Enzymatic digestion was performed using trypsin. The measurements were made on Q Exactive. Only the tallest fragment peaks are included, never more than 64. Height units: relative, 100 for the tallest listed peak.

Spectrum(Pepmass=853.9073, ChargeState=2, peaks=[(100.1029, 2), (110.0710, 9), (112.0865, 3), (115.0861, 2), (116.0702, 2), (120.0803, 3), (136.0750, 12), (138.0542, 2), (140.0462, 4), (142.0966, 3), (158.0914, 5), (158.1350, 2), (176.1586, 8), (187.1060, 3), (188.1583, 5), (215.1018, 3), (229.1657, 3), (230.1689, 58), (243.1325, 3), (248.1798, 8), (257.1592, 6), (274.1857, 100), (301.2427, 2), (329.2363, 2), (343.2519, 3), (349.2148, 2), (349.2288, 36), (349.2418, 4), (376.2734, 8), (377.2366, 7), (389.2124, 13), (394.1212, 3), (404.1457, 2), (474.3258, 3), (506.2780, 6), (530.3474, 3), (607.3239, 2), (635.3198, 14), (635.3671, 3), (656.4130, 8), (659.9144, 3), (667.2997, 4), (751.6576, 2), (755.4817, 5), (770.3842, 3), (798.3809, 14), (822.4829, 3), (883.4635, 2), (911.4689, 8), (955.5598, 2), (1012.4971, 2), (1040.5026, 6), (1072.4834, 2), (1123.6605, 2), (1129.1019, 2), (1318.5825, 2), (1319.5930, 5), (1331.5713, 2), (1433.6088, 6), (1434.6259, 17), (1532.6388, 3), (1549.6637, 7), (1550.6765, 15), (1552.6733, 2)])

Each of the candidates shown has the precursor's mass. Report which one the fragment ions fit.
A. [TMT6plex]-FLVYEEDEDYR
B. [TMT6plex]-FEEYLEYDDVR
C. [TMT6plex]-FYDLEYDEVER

Pick B, [TMT6plex]-FEEYLEYDDVR. The counts of b and y ions that match are 1 for A, 12 for B and 1 for C.

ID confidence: 0.99
Fragment annotation:
ion	m/z
y2	274.1857
y3	389.2124
y5	667.2997
y8	1072.4834
b1	377.2366
b2	506.2780
b3	635.3198
b4	798.3809
b5	911.4689
b6	1040.5026
b8	1318.5825
b9	1433.6088
y1-NH3	158.0914
y2-NH3	257.1592
a1	349.2418
a3	607.3239
a4	770.3842
int. DV-CO	187.1060
int. DV	215.1018
int. LE	243.1325
int. YDD	394.1212
imm(R-NH3)	112.0865
imm(F)	120.0803
imm(Y)	136.0750
intact tag	230.1689